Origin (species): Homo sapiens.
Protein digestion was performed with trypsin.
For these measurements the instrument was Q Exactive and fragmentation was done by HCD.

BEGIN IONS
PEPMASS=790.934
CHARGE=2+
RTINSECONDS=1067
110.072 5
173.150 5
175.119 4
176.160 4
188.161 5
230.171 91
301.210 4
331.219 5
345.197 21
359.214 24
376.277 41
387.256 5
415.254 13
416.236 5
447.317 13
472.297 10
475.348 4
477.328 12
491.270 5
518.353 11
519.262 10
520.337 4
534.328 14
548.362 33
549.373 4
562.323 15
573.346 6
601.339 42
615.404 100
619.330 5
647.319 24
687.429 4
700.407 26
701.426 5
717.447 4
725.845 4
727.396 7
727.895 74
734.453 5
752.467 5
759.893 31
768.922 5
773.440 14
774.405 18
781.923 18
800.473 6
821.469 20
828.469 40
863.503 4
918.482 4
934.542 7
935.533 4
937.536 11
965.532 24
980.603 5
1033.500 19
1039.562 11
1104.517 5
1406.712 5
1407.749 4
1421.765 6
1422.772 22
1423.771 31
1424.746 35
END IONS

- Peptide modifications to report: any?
  Affirmative: a TMT 6/10/11-plex tag on the N-terminus and a TMT 6/10/11-plex tag on K11.

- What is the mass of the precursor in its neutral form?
  The neutral mass is 1579.853 Da, from (m/z − 1.00728) × 2.

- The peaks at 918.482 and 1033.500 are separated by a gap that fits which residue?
  The observed gap, 115.018, agrees with the residue mass of aspartate (D), 115.027.

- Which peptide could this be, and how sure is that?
  [TMT6plex]-DSSQLGTDATK[TMT6plex]
Confidence: 0.99
Also possible: nothing close

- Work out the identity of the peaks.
  230.171,cleaved tag
345.197,b1+
376.277,y1+
477.328,y2+
491.270,a3+
519.262,b3+
548.362,y3+
619.330,a4+
647.319,b4+
781.923,prec-H2O++
821.469,y6+
918.482,b7+
934.542,y7+
1033.500,b8+

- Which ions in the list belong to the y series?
  y1, y2, y3, y6 and y7.

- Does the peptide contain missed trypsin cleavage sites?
  None.

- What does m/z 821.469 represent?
  You are looking at y6+ at m/z 821.469, which corresponds to the last 6 residues (GTDATK), charge 1+.

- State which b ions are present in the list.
  b1, b3, b4, b7 and b8.